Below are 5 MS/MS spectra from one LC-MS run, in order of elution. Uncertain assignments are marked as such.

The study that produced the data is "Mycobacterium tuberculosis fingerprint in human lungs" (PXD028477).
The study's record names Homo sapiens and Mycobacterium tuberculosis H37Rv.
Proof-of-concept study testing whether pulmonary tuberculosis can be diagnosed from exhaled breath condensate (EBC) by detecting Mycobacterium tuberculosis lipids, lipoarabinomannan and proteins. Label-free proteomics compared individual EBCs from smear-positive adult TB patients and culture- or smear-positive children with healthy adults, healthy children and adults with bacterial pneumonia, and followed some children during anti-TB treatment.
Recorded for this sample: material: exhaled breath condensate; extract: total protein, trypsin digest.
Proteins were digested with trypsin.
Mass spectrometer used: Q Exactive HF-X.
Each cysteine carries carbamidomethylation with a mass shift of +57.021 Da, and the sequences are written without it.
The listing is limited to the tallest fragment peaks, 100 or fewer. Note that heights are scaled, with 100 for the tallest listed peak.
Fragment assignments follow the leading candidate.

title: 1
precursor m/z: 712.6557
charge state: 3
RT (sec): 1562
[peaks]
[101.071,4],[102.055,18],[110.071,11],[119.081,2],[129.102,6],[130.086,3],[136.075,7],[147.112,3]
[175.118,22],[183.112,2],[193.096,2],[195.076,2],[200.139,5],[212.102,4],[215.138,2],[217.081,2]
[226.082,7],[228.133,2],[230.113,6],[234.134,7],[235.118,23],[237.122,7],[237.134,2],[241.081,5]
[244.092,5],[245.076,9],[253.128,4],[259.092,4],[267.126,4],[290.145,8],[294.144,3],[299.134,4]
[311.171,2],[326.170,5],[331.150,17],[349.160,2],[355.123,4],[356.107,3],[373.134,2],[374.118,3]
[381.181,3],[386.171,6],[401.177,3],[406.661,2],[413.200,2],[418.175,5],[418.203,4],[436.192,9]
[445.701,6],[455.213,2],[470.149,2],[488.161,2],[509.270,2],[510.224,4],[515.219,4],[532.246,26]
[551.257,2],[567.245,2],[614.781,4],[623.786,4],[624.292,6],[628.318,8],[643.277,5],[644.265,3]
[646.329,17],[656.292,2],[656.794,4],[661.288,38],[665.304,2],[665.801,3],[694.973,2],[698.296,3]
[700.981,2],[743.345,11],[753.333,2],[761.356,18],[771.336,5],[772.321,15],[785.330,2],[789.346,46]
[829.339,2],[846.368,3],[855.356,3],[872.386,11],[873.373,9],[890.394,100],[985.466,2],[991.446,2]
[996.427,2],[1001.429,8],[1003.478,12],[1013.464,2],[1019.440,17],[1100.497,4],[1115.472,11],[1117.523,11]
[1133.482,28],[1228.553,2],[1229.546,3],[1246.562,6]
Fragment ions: none
Best match: not identified
Precursor neutral mass: 2134.945 Da

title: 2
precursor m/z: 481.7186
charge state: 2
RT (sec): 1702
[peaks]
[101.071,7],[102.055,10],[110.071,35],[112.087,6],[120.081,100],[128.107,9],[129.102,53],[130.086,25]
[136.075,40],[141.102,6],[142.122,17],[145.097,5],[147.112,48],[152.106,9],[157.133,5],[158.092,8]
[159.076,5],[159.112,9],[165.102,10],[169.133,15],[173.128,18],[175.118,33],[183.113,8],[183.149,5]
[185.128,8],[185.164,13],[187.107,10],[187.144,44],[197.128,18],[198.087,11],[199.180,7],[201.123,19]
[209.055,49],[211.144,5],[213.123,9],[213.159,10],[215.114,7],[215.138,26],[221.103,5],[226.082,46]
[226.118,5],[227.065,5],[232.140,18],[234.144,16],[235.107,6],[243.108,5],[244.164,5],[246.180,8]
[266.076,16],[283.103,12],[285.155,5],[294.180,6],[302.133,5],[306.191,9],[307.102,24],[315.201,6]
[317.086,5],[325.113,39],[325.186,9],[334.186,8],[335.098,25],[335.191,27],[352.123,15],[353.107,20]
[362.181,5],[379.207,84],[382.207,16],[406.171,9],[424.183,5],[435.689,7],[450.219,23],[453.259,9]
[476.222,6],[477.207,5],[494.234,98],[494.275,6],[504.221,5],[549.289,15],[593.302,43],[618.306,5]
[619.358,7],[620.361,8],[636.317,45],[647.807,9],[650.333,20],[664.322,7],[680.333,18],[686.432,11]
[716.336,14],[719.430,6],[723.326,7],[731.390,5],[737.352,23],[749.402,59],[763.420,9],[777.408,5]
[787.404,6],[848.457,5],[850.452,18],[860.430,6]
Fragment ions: none
Best match: no peptide assigned
Precursor neutral mass: 961.423 Da

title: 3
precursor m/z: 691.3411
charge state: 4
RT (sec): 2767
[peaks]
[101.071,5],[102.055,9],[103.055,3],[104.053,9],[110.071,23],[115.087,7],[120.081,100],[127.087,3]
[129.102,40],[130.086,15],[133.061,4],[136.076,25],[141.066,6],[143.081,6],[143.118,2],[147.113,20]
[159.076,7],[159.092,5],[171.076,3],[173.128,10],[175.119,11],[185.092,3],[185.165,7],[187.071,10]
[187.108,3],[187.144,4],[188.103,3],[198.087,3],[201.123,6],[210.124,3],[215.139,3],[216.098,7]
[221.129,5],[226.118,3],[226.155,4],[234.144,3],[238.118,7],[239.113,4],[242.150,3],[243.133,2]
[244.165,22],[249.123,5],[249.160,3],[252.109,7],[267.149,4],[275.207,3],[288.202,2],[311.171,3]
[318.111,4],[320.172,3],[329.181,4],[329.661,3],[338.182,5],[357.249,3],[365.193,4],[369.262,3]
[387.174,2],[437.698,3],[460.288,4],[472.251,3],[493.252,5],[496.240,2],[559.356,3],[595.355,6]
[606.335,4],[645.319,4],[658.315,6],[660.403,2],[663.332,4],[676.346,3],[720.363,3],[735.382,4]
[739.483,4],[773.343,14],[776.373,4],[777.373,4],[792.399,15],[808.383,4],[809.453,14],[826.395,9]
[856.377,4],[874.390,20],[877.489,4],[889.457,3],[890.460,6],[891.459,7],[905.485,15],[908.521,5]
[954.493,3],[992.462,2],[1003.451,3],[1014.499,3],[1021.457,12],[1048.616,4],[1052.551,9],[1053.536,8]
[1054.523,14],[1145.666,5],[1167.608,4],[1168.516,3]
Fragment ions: none
Best match: unassigned
Precursor neutral mass: 2761.335 Da

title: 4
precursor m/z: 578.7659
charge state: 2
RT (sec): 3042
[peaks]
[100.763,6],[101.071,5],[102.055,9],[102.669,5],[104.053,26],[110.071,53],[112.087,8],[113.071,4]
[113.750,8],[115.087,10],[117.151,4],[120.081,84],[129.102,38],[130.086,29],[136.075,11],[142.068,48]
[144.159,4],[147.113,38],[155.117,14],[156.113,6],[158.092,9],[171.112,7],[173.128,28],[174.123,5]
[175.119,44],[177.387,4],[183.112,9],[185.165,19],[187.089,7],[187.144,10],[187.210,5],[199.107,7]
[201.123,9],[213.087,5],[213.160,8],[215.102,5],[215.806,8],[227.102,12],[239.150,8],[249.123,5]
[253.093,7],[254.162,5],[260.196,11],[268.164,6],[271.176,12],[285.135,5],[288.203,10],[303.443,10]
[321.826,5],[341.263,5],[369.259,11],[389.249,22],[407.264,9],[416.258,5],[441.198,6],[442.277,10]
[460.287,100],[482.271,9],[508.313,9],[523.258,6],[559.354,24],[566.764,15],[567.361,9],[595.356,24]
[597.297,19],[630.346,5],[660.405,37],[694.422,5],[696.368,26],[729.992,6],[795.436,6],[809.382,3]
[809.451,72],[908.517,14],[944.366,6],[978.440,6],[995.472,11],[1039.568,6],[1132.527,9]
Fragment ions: none
Best match: no confident match
Precursor neutral mass: 1155.517 Da

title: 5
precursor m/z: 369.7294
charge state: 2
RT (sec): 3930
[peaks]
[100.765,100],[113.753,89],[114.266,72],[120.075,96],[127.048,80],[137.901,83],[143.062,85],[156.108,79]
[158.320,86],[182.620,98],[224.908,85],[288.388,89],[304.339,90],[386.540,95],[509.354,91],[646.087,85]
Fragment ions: b5 = 509.354
Best match: KPLGLNP (very weak); alternatively KPIGINP (very weak)
Precursor neutral mass: 737.444 Da